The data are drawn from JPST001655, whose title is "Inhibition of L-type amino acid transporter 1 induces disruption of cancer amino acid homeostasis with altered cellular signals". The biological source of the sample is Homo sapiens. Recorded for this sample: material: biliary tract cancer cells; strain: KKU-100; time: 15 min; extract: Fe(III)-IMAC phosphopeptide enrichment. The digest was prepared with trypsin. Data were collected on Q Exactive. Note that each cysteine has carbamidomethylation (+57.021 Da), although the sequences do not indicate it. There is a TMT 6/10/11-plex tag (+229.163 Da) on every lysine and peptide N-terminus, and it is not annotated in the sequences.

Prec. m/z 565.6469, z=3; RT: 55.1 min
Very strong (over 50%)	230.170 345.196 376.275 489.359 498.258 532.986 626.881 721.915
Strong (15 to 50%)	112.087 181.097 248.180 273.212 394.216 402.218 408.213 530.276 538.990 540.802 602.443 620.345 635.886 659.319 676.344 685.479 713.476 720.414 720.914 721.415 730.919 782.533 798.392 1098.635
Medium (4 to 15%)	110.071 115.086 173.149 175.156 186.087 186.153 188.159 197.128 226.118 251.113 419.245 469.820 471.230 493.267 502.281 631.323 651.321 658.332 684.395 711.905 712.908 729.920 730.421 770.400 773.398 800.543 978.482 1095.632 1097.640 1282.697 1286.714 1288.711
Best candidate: DGQERPT[Phospho]ILK, 99%
PTMs: phosphorylation on T7
Chemical formula: C65[13C]8H126N17[15N]2O24P
Matched intensity: 55%
Bonds covered: 8 of 9
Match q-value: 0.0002
Species: Homo sapiens
Order taken from the database: P6-T7
Interpreted peaks: 376.275 y1 | 489.359 y2 | 602.443 y3 | 345.196 b1 | 402.218 b2 | 530.276 b3 | 659.319 b4 | 408.213 b5(2+) | 685.479 y4-H3PO4 | 782.533 y5-H3PO4 | 469.820 y6-H3PO4(2+) | 626.881 y9-H3PO4(2+) | 798.392 b5-NH3 | 498.258 b7-H3PO4(2+) | 651.321 b9-H2O(2+) | 502.281 a3 | 631.323 a4 | 532.986 p-H3PO4(3+) | 186.087 int GQ | 471.230 int GQER | 112.087 immonium R-NH3 | 230.170 tag ion